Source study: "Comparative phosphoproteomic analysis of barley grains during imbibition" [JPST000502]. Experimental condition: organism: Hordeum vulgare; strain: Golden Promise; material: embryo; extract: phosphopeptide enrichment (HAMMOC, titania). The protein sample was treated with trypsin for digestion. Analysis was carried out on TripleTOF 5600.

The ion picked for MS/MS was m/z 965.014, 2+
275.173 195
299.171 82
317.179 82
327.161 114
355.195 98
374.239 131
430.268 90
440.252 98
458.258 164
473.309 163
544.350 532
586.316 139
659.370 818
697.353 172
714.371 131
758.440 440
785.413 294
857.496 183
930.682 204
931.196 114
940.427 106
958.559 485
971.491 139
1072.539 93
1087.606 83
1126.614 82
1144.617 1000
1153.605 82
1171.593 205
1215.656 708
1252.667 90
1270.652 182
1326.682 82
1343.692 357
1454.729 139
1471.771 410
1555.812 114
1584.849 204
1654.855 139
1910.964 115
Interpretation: TGSVLQQAGETVVDAVVGAK
ID confidence: 0.99
Other possibilities: -
Explained intensity: 91%
Backbone bonds with an ion: 14 of 19
Assigned peaks: {"275.173": "y_3", "327.161": "b_4-18", "374.239": "y_4", "430.268": "a_5", "440.252": "b_5-18", "458.258": "b_5", "473.309": "y_5", "544.350": "y_6", "586.316": "b_6", "659.370": "y_7", "697.353": "b_7-17", "714.371": "b_7", "758.440": "y_8", "785.413": "b_8", "857.496": "y_9", "958.559": "y_10", "971.491": "b_10", "1072.539": "b_11", "1087.606": "y_11", "1126.614": "y_12-18", "1144.617": "y_12", "1153.605": "b_12-18", "1171.593": "b_12", "1215.656": "y_13", "1252.667": "b_13-18", "1270.652": "b_13", "1326.682": "y_14-17", "1343.692": "y_14", "1454.729": "y_15-17", "1471.771": "y_15", "1555.812": "b_16", "1584.849": "y_16", "1654.855": "b_17"}